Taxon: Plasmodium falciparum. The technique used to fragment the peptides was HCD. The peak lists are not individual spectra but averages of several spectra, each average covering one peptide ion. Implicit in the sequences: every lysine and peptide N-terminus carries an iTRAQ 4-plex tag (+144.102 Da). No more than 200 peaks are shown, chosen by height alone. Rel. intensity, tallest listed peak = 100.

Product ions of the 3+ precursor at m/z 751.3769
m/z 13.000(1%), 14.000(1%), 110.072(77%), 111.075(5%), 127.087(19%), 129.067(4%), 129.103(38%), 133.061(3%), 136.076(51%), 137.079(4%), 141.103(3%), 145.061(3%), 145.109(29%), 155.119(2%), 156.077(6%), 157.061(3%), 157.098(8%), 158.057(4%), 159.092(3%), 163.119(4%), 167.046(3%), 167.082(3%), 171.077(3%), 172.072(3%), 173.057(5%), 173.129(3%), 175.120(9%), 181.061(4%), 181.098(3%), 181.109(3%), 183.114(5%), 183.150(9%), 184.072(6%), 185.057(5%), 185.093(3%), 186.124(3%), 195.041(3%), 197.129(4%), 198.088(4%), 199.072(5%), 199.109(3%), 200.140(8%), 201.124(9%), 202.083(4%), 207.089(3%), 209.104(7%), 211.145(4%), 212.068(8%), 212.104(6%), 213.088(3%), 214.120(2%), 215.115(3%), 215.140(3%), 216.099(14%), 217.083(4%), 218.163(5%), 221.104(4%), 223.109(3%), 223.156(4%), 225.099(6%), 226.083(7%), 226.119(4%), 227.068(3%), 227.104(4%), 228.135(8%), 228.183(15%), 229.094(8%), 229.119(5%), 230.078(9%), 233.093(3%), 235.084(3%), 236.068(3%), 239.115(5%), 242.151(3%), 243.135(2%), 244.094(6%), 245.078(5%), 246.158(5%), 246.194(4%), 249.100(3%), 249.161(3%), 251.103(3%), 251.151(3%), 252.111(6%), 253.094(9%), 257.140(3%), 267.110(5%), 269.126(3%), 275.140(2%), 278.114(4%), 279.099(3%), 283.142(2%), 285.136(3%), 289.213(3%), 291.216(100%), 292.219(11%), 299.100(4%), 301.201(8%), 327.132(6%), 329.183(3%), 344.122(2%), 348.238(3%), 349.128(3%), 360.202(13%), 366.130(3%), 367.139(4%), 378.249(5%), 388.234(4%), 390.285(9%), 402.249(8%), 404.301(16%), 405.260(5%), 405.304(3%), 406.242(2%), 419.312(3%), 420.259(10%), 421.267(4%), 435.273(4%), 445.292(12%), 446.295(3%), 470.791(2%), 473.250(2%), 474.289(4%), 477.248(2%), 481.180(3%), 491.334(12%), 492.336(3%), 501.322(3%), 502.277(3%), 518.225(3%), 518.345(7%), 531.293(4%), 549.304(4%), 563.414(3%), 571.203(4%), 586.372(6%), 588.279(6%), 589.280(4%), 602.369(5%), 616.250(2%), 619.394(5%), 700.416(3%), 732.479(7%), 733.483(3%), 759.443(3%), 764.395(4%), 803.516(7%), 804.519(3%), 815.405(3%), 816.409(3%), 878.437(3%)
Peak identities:
- y1, 291.216
- y2, 404.301
- y3, 491.334
- y4, 619.394
- y5, 732.479
- y6, 803.516
- y7^2, 470.791
- b1, 246.158
- b2, 360.202
- b4, 586.372
- b5, 700.416
- y4-NH3, 602.369
- a1, 218.163
- a3, 445.292
- int(LQS), 329.183
- H immonium, 110.072
- intact tag, 145.109
- H immonium M+1, 111.075
- y1 M+1, 292.219
- y2 M+1, 405.304
- a3 M+1, 446.295
- y3 M+1, 492.336
- y5 M+1, 733.483
- y6 M+1, 804.519
Match: TNIINDS(ph)NDTHALQSLK
ID confidence: 65%
Alternative assignments: TNIINDSNDT(ph)HALQSLK, probability 35%
Same sequence; the site is what is uncertain.